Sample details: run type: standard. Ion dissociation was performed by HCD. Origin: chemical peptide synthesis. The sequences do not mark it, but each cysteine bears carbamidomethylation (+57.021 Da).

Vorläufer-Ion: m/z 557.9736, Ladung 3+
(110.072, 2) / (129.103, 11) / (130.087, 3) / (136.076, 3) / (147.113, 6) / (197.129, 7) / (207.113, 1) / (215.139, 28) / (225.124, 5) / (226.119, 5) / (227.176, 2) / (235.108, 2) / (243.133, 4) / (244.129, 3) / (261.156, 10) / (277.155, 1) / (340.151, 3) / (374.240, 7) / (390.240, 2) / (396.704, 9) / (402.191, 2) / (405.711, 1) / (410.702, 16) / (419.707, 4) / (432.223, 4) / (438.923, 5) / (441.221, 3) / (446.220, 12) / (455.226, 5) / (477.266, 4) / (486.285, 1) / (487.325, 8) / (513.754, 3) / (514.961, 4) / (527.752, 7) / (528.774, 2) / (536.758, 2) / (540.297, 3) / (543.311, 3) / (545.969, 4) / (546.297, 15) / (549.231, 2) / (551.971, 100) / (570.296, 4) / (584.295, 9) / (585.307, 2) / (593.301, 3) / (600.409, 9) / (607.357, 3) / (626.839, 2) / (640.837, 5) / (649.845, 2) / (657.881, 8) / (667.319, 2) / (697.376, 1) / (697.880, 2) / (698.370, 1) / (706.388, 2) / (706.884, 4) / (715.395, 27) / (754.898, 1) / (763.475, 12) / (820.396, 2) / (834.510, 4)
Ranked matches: {"EIDTKNHAYIIINK": "near certain"}
Chemical formula: C75H122N20O23
Calculated monoisotopic mass: 1670.8992 Da
Precursor error: -0.1 ppm
Order not shown by the fragments: none
Marked peaks: 147.11 y1, 261.16 y2, 374.24 y3, 487.33 y4, 600.41 y5, 763.48 y6, 834.51 y7, 486.29 y8^2+, 543.31 y9^2+, 607.36 y10^2+, 657.88 y11^2+, 438.92 y11^3+, 715.40 y12^2+, 477.27 y12^3+, 514.96 y13^3+, 243.13 b2, 419.71 b7^2+, 455.23 b8^2+, 536.76 b9^2+, 593.30 b10^2+, 649.85 b11^2+, 706.39 b12^2+, 129.10 y1-18, 130.09 y1-17, 244.13 y2-17, 706.88 y12-17^2+, 225.12 b2-18, 340.15 b3-18, 820.40 b7-18, 410.70 b7-18^2+, 446.22 b8-18^2+, 527.75 b9-18^2+, 584.30 b10-18^2+, 640.84 b11-18^2+, 697.38 b12-18^2+, 754.90 b13-17^2+, 215.14 a2, 551.97 prec-18^3+, 207.11 int(AY-28), 227.18 int(II), 235.11 int(AY), 277.16 int(YI), 390.24 int(YII), 110.07 imm. H, 136.08 imm. Y, 697.88 b12-18^2+ isotope